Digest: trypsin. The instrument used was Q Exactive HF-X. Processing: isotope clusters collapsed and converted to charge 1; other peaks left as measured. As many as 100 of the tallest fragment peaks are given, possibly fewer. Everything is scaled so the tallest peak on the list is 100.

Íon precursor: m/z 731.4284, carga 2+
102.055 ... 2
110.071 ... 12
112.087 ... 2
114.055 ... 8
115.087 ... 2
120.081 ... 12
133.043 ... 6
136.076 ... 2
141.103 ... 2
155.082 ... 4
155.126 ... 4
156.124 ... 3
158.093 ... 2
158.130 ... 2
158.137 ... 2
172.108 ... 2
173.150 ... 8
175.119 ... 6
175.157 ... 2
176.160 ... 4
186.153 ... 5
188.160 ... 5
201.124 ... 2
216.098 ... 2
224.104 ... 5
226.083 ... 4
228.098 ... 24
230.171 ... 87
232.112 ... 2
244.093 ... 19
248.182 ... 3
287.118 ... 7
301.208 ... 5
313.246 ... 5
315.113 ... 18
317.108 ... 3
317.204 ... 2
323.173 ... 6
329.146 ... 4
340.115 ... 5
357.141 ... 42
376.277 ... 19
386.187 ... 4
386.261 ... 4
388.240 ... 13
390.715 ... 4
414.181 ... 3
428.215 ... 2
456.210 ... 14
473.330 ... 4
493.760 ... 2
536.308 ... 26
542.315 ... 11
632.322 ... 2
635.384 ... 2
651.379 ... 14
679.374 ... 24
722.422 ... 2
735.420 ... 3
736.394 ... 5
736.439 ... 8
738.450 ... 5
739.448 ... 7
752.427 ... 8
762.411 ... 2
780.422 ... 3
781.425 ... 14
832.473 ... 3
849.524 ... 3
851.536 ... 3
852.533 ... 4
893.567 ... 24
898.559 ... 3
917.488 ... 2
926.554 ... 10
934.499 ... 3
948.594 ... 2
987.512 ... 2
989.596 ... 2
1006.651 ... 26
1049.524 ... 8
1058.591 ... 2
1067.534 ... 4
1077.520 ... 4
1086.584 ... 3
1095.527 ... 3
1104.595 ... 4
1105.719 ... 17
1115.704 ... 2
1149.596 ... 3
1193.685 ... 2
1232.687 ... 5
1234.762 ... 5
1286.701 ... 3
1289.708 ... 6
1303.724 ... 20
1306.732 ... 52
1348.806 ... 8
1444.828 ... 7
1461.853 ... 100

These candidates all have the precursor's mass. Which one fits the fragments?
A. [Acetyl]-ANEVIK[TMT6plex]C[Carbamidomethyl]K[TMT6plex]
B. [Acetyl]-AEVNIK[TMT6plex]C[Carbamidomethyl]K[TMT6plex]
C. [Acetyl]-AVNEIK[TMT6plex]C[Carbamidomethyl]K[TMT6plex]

A ([Acetyl]-ANEVIK[TMT6plex]C[Carbamidomethyl]K[TMT6plex]). Matched b and y fragment ions: 13 for A, 9 for B and 9 for C.

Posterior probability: 0.99
Identified fragments: 376.277 -> y1, 536.308 -> y2, 893.567 -> y3, 1006.651 -> y4, 1105.719 -> y5, 1234.762 -> y6, 1348.806 -> y7, 114.055 -> b1, 228.098 -> b2, 357.141 -> b3, 456.210 -> b4, 926.554 -> b6, 1086.584 -> b7, 340.115 -> b3-NH3, 329.146 -> a3, 428.215 -> a4, 898.559 -> a6, 1058.591 -> a7, 722.422 -> parent-H2O²⁺, 1461.853 -> parent, 102.055 -> imm E, 133.043 -> imm C(cam), 230.171 -> whole tag